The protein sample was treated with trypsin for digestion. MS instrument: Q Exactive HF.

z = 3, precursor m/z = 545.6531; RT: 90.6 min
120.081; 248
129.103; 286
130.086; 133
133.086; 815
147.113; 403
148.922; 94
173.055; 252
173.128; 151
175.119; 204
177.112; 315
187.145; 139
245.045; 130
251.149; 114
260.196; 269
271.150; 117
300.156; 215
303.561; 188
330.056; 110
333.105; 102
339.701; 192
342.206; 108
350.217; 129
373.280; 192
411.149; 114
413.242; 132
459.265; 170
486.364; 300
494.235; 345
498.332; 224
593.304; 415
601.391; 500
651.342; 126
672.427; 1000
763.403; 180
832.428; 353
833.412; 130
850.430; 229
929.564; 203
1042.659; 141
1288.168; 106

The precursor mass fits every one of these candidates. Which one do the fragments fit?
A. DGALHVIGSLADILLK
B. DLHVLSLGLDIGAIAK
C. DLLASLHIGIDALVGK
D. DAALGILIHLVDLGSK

Choose A, DGALHVIGSLADILLK.

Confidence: very high
Peak assignments: 147.113 [y1]; 260.196 [y2]; 373.280 [y3]; 187.145 [y3++]; 486.364 [y4]; 601.391 [y5]; 672.427 [y6]; 929.564 [y9]; 173.055 [b2]; 494.235 [b5]; 593.304 [b6]; 763.403 [b8]; 129.103 [y1-H2O]; 130.086 [y1-NH3]; 832.428 [b9-H2O]; 251.149 [internal-LH]; 300.156 [internal-LAD]; 350.217 [internal-LHV]; 413.242 [internal-LADI]